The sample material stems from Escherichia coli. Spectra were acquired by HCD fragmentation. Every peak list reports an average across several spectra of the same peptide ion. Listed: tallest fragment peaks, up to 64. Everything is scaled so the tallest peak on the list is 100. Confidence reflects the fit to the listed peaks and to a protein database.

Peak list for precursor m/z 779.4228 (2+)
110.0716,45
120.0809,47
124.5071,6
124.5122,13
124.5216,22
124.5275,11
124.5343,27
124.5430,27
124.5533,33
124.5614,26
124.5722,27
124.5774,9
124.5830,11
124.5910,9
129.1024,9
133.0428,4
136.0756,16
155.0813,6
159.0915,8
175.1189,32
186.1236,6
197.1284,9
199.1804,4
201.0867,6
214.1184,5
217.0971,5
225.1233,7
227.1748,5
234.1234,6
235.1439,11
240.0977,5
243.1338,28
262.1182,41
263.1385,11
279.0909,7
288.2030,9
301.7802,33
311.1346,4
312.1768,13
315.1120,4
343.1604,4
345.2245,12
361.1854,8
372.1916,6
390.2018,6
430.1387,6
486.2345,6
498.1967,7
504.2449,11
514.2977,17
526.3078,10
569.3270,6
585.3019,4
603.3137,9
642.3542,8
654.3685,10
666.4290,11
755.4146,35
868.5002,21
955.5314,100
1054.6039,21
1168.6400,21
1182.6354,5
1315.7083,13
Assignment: EIFNVSLTQTLHR (very strong)
Mods: none | Formula: C69H112N20O21 | Cleavages seen: 10 of 12 | From protein: Protein translocase subunit SecF (secF, P0AG93) | Residues: 235-247 | Species: Escherichia coli
Annotated peaks: {"175.1189": "y1+", "312.1768": "y2+", "526.3078": "y4+", "654.3685": "y5+", "755.4146": "y6+", "868.5002": "y7+", "955.5314": "y8+", "1054.6039": "y9+", "1168.6400": "y10+", "1315.7083": "y11+", "243.1338": "b2+", "390.2018": "b3+", "504.2449": "b4+", "603.3137": "b5+", "225.1233": "b2-H2O+", "372.1916": "b3-H2O+", "486.2345": "b4-H2O+", "585.3019": "b5-H2O+", "186.1236": "NV-CO internal", "214.1184": "NV internal", "234.1234": "FN-CO internal", "262.1182": "FN internal", "361.1854": "FNV internal", "110.0716": "imm H", "120.0809": "imm F"}